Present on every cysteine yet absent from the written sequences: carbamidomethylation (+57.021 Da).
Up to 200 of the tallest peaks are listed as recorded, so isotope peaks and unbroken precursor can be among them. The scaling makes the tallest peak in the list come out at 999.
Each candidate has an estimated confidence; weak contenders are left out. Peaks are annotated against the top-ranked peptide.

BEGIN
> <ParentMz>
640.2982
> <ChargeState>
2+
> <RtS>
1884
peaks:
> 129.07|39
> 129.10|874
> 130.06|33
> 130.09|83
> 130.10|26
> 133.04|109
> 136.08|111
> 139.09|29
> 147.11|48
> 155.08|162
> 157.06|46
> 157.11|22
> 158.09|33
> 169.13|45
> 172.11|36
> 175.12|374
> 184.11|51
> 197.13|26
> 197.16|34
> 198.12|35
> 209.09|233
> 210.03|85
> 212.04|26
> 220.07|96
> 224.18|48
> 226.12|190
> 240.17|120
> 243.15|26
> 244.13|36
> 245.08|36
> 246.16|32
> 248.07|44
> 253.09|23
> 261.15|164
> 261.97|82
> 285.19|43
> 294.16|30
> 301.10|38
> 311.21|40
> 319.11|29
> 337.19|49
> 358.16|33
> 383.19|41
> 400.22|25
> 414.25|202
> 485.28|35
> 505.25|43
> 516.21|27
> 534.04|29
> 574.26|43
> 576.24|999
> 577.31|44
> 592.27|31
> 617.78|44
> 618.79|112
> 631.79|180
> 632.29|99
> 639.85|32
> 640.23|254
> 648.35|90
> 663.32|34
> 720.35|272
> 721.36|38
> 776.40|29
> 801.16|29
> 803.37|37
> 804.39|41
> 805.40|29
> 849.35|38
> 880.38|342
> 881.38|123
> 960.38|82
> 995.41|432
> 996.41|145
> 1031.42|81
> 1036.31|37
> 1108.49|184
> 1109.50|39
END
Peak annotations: [(175.12, "y1"), (246.16, "y2"), (505.25, "y4"), (663.32, "y6"), (720.35, "y7"), (880.38, "y8"), (995.41, "y9"), (1108.49, "y10"), (172.11, "b1"), (285.19, "b2"), (400.22, "b3"), (157.11, "y1-H2O"), (158.09, "y1-NH3"), (383.19, "b3-NH3"), (631.79, "prec-NH3 2+"), (301.10, "int. SAC-H2O"), (319.11, "int. SAC"), (133.04, "immonium C(cam)"), (632.29, "prec-NH3 2+ 13C"), (721.36, "y7 13C"), (881.38, "y8 13C"), (996.41, "y9 13C"), (1109.50, "y10 13C")]
Putative IDs:
1) [Carbamyl]-KIDCGSACVAR (confidence 0.85)
Modifications: carbamylation on the N-terminus | Chemical formula: C49H86N18O18S2 | Monoisotopic mass: 1278.5809 Da | Error: +0.7 ppm | Backbone bonds with an ion: 8 of 10 | Order taken from the database: S6-A7, C8-V9

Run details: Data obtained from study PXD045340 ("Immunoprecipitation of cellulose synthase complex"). The sample analysed here came from Arabidopsis thaliana. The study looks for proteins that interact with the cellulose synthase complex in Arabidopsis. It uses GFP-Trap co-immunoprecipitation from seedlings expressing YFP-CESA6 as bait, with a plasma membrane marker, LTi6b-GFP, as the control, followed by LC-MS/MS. Experimental condition: material: seedlings; genotype: expressing LTi6b-GFP; treatment: control bait LTi6b-GFP; time: 10 days old; extract: GFP-Trap immunoprecipitation, on-bead trypsin digest. Proteins were subjected to digestion with trypsin. Setup: Q Exactive, HCD.